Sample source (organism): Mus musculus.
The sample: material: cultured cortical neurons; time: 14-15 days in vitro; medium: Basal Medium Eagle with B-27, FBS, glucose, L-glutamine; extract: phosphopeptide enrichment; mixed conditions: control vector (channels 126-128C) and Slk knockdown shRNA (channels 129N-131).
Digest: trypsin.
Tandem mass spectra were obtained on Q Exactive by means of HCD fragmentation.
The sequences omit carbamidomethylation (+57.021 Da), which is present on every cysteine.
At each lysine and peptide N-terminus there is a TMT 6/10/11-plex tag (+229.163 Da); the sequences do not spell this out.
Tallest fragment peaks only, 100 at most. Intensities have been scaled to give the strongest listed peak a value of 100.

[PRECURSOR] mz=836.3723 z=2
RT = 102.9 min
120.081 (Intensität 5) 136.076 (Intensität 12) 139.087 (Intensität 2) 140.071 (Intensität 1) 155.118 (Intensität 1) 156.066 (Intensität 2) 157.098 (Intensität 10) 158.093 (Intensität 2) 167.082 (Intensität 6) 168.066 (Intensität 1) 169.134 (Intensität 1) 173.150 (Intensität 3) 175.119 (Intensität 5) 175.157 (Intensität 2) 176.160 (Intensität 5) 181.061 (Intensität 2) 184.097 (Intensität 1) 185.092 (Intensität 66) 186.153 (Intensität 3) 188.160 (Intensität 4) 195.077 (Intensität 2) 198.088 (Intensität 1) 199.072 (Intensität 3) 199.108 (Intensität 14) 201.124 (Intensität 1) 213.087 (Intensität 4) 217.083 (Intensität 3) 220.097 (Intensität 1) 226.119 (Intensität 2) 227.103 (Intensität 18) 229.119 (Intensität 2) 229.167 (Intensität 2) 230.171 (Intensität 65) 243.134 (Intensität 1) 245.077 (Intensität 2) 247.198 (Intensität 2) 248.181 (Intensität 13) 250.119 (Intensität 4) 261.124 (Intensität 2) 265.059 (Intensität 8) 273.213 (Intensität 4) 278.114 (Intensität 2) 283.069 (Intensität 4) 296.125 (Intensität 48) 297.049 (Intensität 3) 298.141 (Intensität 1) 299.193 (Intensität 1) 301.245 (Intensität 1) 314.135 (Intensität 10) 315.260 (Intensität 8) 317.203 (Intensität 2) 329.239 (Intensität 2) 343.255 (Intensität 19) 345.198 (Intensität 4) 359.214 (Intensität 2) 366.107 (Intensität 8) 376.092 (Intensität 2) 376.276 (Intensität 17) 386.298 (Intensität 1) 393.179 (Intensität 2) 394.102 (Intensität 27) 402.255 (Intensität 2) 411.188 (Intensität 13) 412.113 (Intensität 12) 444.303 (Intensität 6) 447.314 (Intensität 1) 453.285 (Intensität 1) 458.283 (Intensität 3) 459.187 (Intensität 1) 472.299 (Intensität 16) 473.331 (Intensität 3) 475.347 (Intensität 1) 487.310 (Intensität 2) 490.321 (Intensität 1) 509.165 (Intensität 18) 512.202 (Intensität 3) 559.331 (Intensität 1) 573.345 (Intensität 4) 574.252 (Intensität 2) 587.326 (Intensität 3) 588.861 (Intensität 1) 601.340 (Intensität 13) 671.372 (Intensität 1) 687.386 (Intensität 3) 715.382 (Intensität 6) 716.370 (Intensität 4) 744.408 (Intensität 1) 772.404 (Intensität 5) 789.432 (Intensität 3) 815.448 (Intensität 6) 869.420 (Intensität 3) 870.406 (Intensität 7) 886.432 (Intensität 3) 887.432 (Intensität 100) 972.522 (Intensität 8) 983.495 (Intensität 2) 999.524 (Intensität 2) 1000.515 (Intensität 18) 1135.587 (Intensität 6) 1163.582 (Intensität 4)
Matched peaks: 887.43 [b6], 185.09 [y2-H3PO4], 230.17 [tag ion], 394.10 [y3-H2O], 343.26 [b1], 1000.52 [b7], 227.10 [internal PE], 509.17 [y4], 472.30 [b2], 199.11 [internal PE-CO], 411.19 [y4-H3PO4], 601.34 [b3], 136.08 [immonium Y], 412.11 [y3], 314.14 [y3-H3PO4], 972.52 [a7], 265.06 [y2-H2O], 315.26 [a1], 870.41 [b6-NH3], 715.38 [b4], 444.30 [a2], 1135.59 [a8], 772.40 [b5], 573.35 [a3], 283.07 [y2], 1163.58 [b8], 869.42 [b6-H2O], 297.05 [internal ES[Phospho]], 687.39 [a4], 983.50 [b7-NH3], 261.12 [internal YP], 574.25 [y5-H3PO4], 229.12 [internal DL], 744.41 [a5], 201.12 [internal DL-CO]
Best candidate: LEENGDLYPES[Phospho]P
Confidence: near certain
Matched intensity: 68%
Backbone bonds with an ion: 10 of 11
Observed mass: 1670.730 Da
Residues the ladder does not order: S11-P12